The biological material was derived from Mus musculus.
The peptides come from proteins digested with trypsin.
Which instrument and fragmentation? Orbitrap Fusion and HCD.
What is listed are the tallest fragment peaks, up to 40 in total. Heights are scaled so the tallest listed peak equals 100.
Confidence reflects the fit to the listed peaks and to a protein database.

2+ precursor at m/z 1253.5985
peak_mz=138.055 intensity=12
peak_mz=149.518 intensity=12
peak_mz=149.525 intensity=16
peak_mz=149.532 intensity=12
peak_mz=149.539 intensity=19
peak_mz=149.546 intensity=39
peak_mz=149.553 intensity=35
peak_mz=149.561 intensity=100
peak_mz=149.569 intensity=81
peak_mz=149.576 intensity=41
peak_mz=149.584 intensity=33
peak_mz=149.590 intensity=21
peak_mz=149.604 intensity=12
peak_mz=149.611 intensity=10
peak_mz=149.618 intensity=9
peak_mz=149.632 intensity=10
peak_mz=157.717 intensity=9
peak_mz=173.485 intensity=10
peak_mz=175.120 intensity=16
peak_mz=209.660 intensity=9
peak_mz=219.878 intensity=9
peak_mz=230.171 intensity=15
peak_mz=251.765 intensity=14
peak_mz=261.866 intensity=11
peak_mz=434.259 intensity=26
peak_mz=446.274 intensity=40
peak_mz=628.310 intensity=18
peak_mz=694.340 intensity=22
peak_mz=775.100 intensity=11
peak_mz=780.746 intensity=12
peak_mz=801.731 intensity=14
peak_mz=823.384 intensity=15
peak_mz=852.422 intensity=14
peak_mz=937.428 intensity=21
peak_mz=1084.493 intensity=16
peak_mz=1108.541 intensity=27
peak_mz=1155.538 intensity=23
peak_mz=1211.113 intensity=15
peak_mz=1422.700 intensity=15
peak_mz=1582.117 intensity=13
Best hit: (tmtpro)-EMEENFALEAANYQDTIGR selected as M+1 [85%]; alternatively (tmtpro)-EMEENFALEAANYEDTIGR [5%]
The fragments do not clearly separate these candidates.
Modifications: a TMTpro tag on the N-terminus; Formula: C101[13C]7H166N26[15N]2O38S; Monoisotopic mass: 2504.1814 Da; Share of listed intensity explained: 26%; Bonds covered: 10 of 18
Peak identities (first sequence):
175.120	y1
434.259	b1
446.274	y4
694.340	b3
823.384	b4
852.422	y7
937.428	b5
1084.493	b6
1108.541	y10
1155.538	b7